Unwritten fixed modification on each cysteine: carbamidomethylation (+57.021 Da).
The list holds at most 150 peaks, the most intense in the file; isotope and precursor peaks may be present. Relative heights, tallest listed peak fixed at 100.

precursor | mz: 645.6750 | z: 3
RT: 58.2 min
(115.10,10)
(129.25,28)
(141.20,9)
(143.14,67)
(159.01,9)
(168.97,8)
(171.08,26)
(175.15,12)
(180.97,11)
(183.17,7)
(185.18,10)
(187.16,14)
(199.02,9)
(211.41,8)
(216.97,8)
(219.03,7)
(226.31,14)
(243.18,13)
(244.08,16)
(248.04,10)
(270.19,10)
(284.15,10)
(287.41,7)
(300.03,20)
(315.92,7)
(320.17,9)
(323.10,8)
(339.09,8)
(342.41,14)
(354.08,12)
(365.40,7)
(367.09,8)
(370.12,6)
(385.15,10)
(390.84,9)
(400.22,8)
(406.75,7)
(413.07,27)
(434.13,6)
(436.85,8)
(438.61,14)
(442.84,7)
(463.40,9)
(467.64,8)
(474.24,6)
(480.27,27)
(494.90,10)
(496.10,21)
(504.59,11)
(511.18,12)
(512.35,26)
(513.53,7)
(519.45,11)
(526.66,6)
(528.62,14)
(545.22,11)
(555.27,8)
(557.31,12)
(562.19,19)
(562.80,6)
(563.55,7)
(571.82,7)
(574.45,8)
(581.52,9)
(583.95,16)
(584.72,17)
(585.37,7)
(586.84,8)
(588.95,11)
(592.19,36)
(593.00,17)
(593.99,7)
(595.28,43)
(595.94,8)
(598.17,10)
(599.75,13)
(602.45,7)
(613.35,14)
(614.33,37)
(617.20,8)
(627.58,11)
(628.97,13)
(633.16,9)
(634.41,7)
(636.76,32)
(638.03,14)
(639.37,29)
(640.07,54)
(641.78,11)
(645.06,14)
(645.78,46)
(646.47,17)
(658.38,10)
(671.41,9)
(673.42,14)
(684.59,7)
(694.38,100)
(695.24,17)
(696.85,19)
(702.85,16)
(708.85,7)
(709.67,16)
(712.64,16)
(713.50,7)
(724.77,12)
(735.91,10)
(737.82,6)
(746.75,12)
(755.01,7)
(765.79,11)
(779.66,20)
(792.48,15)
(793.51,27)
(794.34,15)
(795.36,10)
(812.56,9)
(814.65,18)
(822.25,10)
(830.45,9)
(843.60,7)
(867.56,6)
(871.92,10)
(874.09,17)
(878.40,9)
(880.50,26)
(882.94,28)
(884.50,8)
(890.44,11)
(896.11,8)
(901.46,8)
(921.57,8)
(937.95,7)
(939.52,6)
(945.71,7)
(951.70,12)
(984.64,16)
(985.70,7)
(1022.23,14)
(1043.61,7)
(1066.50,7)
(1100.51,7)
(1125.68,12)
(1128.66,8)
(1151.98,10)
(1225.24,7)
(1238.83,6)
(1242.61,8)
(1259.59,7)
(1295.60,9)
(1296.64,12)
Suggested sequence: GIELVKGSAEASVVDMTTK
Estimated probability: 99%
Close rivals: -
PTMs: none; Formula: C82H143N21O30S; Monoisotopic mass: 1934.0030 Da; Precursor error: +0.1 ppm; Bonds covered: 10 of 18; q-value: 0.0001; Measured neutral mass: 1934.003 Da; Residues whose order the peaks leave open: E3-V5, G7-E10, M16-K19
Matched peaks: 143.14 a2, 171.08 b2, 480.27 y4, 512.35 b5, 513.53 b5+i, 562.80 b12-H2O^2, 571.82 b12^2, 595.28 y5, 640.07 precursor-H2O^3, 694.38 y6, 695.24 y6+i, 712.64 y14^2, 793.51 y7, 794.34 y7+i, 880.50 y8, 882.94 y17^2, 939.52 y18^2, 984.64 b10, 985.70 b10+i, 1295.60 y13

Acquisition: The origin of the sample is Methylorubrum extorquens PA1. Sample conditions: strain: PA1; material: bacterial cells; setting: in planta (Arabidopsis thaliana phyllosphere). Digestion enzyme: trypsin. Fragmentation by HCD; spectra measured on Orbitrap Fusion. Fragment tolerance: 0.5 m/z.